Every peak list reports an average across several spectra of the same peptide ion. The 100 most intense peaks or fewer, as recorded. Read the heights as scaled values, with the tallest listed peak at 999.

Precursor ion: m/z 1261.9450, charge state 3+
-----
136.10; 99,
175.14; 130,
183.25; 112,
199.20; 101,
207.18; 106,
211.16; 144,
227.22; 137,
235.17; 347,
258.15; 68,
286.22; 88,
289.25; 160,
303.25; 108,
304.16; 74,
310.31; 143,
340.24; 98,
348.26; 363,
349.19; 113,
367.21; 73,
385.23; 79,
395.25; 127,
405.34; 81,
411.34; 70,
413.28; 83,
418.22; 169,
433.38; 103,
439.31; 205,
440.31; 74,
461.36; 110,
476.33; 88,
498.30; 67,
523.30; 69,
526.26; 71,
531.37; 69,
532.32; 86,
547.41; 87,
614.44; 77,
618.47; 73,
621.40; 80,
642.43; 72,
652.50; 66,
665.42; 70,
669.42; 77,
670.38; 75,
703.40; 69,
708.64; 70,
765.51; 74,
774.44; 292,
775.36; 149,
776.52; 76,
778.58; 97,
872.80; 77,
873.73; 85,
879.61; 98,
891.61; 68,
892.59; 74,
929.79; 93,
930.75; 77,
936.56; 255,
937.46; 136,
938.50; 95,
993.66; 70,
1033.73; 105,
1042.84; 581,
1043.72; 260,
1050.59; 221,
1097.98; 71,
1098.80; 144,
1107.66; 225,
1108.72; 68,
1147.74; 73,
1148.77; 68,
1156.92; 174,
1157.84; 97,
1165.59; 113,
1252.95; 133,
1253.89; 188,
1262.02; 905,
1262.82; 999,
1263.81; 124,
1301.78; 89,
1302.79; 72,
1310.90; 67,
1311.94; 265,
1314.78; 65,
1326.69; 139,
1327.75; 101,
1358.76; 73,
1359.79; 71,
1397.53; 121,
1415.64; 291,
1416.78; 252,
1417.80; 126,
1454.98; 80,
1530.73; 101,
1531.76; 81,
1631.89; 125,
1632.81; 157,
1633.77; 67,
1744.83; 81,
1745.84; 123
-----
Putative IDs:
1) YALIC[Carbamidomethyl]QEN[Deamidated]GLVPIVEPEILTDGGHDIGTC[Carbamidomethyl]AAATER	highly likely, 85%
2) YALIC[Carbamidomethyl]Q[Deamidated]ENGLVPIVEPEILTDGGHDIGTC[Carbamidomethyl]AAATER	less likely, 10%
Modified residues: carbamidomethylation on C5, deamidation on N8 and carbamidomethylation on C29
Chemical formula: C162H259N43O57S2
Bonds covered: 22 of 34
Order not fixed by the main ion series: Y1-A2, Q6-G9, L10-I13, V14-E15, P16-E17, G23-H24, D25-I26, T33-E34
Matched peaks under the best match: y1 (175.14), a2 (207.18), b2 (235.17), y2-H2O (286.22), b3 (348.26), y3 (405.34), a4 (433.38), b4 (461.36), y4 (476.33), y5 (547.41), y6 (618.47), b5 (621.40), y14^2 (708.64), y7 (778.58), y8 (879.61), y18^2 (929.79), y9 (936.56), y9+i (937.46), y20^2 (1042.84), b9 (1050.59), y22^2 (1156.92), y12 or b24-H2O^2 (1301.78), b24^2 (1310.90), y13 (1358.76), y14 (1415.64), y14+i (1416.78), y15 (1530.73), y15+i (1531.76), y16 (1631.89), y16+i (1632.81), y17 (1744.83)

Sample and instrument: Species: Zea mays. For these spectra the fragmentation method was HCD. Fragment tolerance: 0.5 m/z.